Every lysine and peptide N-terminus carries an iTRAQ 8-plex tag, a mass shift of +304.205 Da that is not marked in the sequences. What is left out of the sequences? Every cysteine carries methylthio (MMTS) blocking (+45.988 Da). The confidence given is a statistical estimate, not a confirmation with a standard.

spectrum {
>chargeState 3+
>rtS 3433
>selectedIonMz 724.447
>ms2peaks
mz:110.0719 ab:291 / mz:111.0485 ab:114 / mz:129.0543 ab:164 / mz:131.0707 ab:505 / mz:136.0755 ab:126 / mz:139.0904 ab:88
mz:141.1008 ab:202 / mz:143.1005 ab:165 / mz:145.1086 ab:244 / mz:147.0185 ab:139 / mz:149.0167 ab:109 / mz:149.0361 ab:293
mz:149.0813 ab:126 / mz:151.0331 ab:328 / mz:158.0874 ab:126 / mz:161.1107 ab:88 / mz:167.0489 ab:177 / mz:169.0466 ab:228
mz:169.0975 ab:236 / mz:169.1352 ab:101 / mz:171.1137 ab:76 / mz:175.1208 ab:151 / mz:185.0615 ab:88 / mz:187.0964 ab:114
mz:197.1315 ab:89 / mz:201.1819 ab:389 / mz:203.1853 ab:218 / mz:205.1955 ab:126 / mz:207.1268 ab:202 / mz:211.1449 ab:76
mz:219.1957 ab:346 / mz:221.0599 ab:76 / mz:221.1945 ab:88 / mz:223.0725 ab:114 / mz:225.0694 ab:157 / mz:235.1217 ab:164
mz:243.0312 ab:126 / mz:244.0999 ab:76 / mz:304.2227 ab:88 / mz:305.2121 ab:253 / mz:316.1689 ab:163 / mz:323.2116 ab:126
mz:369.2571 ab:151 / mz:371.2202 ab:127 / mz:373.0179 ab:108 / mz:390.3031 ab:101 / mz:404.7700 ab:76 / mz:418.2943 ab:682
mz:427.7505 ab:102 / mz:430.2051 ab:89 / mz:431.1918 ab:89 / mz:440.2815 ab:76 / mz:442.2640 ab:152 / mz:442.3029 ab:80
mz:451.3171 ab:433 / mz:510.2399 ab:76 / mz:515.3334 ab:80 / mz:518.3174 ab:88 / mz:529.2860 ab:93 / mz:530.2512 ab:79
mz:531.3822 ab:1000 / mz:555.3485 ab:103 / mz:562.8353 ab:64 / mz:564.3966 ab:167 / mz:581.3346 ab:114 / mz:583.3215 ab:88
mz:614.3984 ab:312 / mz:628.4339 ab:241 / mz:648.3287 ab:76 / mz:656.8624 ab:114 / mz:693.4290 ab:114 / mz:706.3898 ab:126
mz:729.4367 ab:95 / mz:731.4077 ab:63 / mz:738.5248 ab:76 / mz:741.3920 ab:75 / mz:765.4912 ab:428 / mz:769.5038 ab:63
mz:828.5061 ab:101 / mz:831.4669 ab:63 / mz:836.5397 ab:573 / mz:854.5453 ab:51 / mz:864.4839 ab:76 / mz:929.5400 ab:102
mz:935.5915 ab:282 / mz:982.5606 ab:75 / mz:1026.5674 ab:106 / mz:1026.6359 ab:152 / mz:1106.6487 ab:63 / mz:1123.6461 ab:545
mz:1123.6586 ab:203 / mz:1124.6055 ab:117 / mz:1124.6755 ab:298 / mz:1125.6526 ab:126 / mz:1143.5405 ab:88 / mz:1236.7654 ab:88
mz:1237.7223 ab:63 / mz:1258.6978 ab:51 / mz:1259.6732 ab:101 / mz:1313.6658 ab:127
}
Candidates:
- LIPHAVLPPTVDVVALGR: 99%
Calculated monoisotopic mass: 2170.3145 Da | Explained intensity: 32% | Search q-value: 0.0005 | Order not fixed by the main ion series: V14-G17
Fragment assignments: [(110.0719, "imm. H"), (175.1208, "y1"), (305.2121, "whole tag"), (390.3031, "a1"), (418.2943, "b1"), (515.3334, "y5"), (531.3822, "b2"), (614.3984, "y6"), (628.4339, "b3"), (729.4367, "y7"), (765.4912, "b4"), (828.5061, "y8"), (836.5397, "b5"), (929.5400, "y9"), (935.5915, "b6"), (1123.6461, "y11")]

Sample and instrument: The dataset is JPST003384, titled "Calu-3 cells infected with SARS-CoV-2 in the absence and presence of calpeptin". The sample analysed here came from Homo sapiens. Recorded for this sample: strain: Calu-3; material: cells. For digestion, trypsin was used. Spectra from TripleTOF 5600.